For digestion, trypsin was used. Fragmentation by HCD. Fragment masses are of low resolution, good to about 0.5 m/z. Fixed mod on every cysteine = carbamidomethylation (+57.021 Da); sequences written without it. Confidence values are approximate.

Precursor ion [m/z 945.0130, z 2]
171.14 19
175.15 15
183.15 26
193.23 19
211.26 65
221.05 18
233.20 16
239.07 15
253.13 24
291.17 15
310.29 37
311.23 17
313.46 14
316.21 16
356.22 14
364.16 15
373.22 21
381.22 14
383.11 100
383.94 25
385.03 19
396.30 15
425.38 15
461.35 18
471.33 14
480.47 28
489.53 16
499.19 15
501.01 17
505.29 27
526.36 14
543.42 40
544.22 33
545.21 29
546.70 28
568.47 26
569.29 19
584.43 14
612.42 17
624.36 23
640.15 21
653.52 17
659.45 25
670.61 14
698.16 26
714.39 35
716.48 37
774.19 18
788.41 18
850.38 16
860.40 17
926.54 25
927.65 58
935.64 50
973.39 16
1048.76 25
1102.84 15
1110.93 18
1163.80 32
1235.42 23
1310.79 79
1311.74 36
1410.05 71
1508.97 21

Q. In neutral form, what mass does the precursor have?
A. That works out to 1888.011 Da: (m/z − 1.00728) × 2.

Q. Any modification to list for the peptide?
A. No reportable modification.

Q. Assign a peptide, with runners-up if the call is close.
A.
- GLPIVVFDIFEEGNLAR (confidence 99%)

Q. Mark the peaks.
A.
- 171.14: b2
- 175.15: y1
- 381.22: b4
- 480.47: b5
- 659.45: y6
- 788.41: y7
- 860.40: y15^2+
- 935.64: y8
- 1048.76: y9
- 1163.80: y10
- 1310.79: y11
- 1311.74: y11 13C
- 1410.05: y12
- 1508.97: y13

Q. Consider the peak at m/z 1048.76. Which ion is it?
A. Peak m/z 1048.76 -> y9: the last 9 residues (IFEEGNLAR), charge 1+.

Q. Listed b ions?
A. b2, b4 and b5.